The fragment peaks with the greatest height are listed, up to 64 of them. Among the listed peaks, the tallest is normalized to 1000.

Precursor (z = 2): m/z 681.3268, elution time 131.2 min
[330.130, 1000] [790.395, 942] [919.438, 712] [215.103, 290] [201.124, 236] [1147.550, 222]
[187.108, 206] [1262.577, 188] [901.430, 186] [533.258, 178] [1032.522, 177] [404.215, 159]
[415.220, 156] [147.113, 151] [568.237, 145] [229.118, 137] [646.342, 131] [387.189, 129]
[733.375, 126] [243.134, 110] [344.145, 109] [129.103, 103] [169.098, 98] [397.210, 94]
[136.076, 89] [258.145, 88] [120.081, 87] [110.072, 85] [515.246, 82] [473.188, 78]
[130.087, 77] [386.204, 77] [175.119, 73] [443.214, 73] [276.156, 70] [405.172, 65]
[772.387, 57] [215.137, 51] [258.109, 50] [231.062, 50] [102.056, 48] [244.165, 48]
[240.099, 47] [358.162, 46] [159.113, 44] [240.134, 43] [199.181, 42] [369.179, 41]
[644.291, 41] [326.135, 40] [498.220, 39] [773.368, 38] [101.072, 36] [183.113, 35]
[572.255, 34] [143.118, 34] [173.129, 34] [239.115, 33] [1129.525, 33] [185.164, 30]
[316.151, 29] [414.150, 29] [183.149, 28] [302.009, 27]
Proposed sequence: VDDLEGSLEQEK
Confidence: 0.99
PTMs: none
Chemical formula: C56H92N14O25
Theoretical neutral mass: 1360.6358 Da
Mass error: +2.4 ppm
Matched intensity: 84%
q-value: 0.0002
Precursor neutral mass: 1360.639 Da
Termini: one end was not made by the enzyme
Residues the ladder does not order: none
Peak annotations: 147.113 y1; 276.156 y2; 404.215 y3; 533.258 y4; 646.342 y5; 733.375 y6; 790.395 y7; 919.438 y8; 1032.522 y9; 1147.550 y10; 1262.577 y11; 215.103 b2; 330.130 b3; 443.214 b4; 572.255 b5; 129.103 y1-18; 130.087 y1-17; 258.145 y2-18; 386.204 y3-18; 387.189 y3-17; 515.246 y4-18; 772.387 y7-18; 773.368 y7-17; 901.430 y8-18; 187.108 a2; 415.220 a4; 173.129 SL-28 internal; 183.113 SL-18 internal; 201.124 SL internal; 215.137 LE-28 internal; 229.118 DL internal; 231.062 DD internal; 240.099 EQ-18 internal; 243.134 LE internal; 258.109 EQ internal; 344.145 DDL internal; 358.162 DLE internal; 473.188 DDLE internal; 101.072 Q immonium; 102.056 E immonium

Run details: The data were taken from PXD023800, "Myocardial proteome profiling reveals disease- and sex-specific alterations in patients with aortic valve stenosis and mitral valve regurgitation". Source species: Homo sapiens. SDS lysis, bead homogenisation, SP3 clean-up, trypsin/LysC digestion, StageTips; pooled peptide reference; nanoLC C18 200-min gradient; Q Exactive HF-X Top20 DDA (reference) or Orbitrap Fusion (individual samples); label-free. Conditions of this sample: run type: pooled QC; method: Q Exactive HF-X, label-free data-dependent acquisition, unfractionated. Proteins were digested with trypsin. How were the ions fragmented? By HCD.